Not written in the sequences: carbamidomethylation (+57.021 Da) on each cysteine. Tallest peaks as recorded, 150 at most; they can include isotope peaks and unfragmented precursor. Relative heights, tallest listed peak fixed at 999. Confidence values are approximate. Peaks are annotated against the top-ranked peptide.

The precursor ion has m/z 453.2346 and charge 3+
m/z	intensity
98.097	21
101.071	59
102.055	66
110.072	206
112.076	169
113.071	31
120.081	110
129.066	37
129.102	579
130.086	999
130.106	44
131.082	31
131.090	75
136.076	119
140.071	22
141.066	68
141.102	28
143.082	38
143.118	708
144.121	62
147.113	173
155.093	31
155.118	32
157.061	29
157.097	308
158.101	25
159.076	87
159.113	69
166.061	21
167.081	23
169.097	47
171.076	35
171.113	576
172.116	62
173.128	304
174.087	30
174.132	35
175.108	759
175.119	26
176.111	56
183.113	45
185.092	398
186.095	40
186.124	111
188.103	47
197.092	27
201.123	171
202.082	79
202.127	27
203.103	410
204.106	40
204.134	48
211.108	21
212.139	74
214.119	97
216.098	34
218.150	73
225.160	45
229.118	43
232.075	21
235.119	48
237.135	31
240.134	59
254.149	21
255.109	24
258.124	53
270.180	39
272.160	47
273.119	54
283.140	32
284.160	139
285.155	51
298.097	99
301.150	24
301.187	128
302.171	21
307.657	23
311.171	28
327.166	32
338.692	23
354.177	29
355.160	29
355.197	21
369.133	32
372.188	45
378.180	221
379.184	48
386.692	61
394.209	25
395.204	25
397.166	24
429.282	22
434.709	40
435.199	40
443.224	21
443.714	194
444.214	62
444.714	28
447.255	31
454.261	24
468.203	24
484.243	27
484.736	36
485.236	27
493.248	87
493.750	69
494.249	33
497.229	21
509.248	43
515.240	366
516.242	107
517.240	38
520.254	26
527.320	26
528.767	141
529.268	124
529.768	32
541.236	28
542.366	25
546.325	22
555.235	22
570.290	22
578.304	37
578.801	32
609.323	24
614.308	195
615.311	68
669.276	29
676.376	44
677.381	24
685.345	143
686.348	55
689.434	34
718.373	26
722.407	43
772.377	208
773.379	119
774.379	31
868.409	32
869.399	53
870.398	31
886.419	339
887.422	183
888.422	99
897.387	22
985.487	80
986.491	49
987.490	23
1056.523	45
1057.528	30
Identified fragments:
m/z 147.113: y1 +K
m/z 218.150: y2 +A
m/z 378.180: y3 +C
m/z 515.240: y4 +H
m/z 258.124: y4++
m/z 614.308: y5 +V
m/z 307.657: y5++
m/z 685.345: y6 +A
m/z 772.377: y7 +S
m/z 386.692: y7++
m/z 886.419: y8 +N
m/z 443.714: y8++
m/z 985.487: y9 +V
m/z 493.248: y9++
m/z 1056.523: y10 +A
m/z 528.767: y10++
m/z 578.304: y11++ +V
m/z 203.103: b2 +TT
m/z 302.171: b3 +V
m/z 129.102: y1-H2O
m/z 130.086: y1-NH3
m/z 201.123: y2-NH3
m/z 497.229: y4-H2O
m/z 868.409: y8-H2O
m/z 869.399: y8-NH3
m/z 434.709: y8-H2O++
m/z 435.199: y8-NH3++
m/z 484.243: y9-H2O++
m/z 484.736: y9-NH3++
m/z 520.254: y10-NH3++
m/z 185.092: b2-H2O
m/z 284.160: b3-H2O
m/z 355.197: b4-H2O
m/z 175.108: a2
m/z 131.082: int. SA-CO
m/z 141.066: int. SA-H2O
m/z 143.118: int. VA-CO
m/z 159.076: int. SA
m/z 171.113: int. VA
m/z 174.087: int. NS-CO
m/z 186.124: int. VN-CO
m/z 202.082: int. NS
m/z 214.119: int. VN
m/z 232.075: int. CA
m/z 237.135: int. VH
m/z 254.149: int. TVA-H2O
m/z 255.109: int. NSA-H2O
m/z 270.180: int. VAV
m/z 272.160: int. TVA
m/z 273.119: int. NSA
m/z 283.140: int. VNS-H2O
m/z 285.155: int. AVN
m/z 298.097: int. HC
m/z 301.150: int. VNS
m/z 369.133: int. HCA
m/z 372.188: int. AVNS
m/z 395.204: int. SAVH
m/z 397.166: int. VHC
m/z 468.203: int. AVHC
m/z 110.072: Imm-H
m/z 130.106: y1-H2O M+1
m/z 131.090: y1-NH3 M+1
m/z 144.121: int. VA-CO M+1
m/z 172.116: int. VA M+1
m/z 176.111: a2 M+1
m/z 186.095: b2-H2O M+1
m/z 202.127: y2-NH3 M+1
m/z 204.106: b2 M+1
m/z 379.184: y3 M+1
m/z 444.214: y8++ M+1
m/z 444.714: y8++ M+2
m/z 485.236: y9-NH3++ M+1
m/z 493.750: y9++ M+1
m/z 494.249: y9++ M+2
m/z 516.242: y4 M+1
m/z 529.268: y10++ M+1
m/z 529.768: y10++ M+2
m/z 578.801: y11++ M+1
m/z 615.311: y5 M+1
m/z 686.348: y6 M+1
m/z 773.379: y7 M+1
m/z 774.379: y7 M+2
m/z 870.398: y8-NH3 M+1
m/z 887.422: y8 M+1
m/z 888.422: y8 M+2
m/z 986.491: y9 M+1
m/z 987.490: y9 M+2
m/z 1057.528: y10 M+1
Putative peptide: TTVAVNSAVHCAK (0.99)
PTMs: only the fixed ones
Chemical formula: C56H96N18O19S
Calculated monoisotopic mass: 1356.6820 Da
Precursor mass error: -0.0 ppm
Bond coverage: 11 of 12
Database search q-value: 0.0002
Taxon: Acetivibrio thermocellus
Neutral mass: 1356.682 Da
Order not fixed by the main ion series: none

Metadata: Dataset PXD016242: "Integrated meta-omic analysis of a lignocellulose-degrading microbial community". Sample conditions: organism: SEM1b microbial consortium (Ruminiclostridium thermocellum, Coprothermobacter proteolyticus, Methanothermobacter thermautotrophicus and others); material: cells from culture; medium: spruce cellulose medium; time: 23 h. Cleavage enzyme: trypsin. Acquired on Q Exactive with HCD.